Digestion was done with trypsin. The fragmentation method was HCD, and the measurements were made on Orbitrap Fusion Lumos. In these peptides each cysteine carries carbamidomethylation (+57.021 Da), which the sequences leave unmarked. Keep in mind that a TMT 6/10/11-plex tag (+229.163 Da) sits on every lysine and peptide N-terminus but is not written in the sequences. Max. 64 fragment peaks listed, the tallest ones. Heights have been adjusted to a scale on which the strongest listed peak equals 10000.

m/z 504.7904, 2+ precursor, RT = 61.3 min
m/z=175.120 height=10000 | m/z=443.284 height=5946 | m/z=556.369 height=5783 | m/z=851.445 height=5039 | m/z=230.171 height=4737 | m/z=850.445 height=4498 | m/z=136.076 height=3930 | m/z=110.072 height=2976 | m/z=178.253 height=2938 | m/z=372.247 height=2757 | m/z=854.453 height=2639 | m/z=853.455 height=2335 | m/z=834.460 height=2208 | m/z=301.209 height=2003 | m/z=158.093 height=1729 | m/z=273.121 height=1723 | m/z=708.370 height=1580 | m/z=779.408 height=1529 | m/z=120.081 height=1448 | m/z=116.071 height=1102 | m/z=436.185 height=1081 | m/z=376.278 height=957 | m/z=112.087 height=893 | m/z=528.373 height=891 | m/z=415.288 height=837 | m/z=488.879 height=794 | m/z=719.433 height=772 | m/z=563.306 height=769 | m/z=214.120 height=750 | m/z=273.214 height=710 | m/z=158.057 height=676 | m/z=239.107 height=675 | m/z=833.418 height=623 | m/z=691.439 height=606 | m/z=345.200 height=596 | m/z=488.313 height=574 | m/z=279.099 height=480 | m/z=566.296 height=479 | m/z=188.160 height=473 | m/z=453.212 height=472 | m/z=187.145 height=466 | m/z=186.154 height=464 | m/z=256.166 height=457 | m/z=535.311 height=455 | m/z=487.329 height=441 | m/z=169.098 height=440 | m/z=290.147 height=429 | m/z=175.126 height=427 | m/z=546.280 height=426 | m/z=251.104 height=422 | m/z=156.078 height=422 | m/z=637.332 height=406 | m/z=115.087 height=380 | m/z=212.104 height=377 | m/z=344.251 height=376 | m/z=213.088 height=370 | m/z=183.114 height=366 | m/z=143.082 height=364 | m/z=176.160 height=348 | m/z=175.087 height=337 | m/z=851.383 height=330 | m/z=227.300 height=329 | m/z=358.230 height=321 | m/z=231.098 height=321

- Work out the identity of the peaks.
  y1: 175.120
b3: 443.284
b4: 556.369
intact tag: 230.171
immonium Y: 136.076
b2: 372.247
b6: 834.460
b1: 301.209
y1-17: 158.093
y2-17: 273.121
y6: 708.370
y3-17: 436.185
immonium R-17: 112.087
a4: 528.373
a3: 415.288
b5: 719.433
a1: 273.214
a5: 691.439
int YD: 279.099
y4: 566.296
y3: 453.212
int AAL: 256.166
y2: 290.147
int YD-28: 251.104
y5: 637.332
int AA-28: 115.087
a2: 344.251
int AA: 143.082

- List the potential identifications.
  AAALYDR
Est. probability: 0.99

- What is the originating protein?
  Uncharacterized protein (Dhaf_0672, B8FVV1), residues 124 to 130.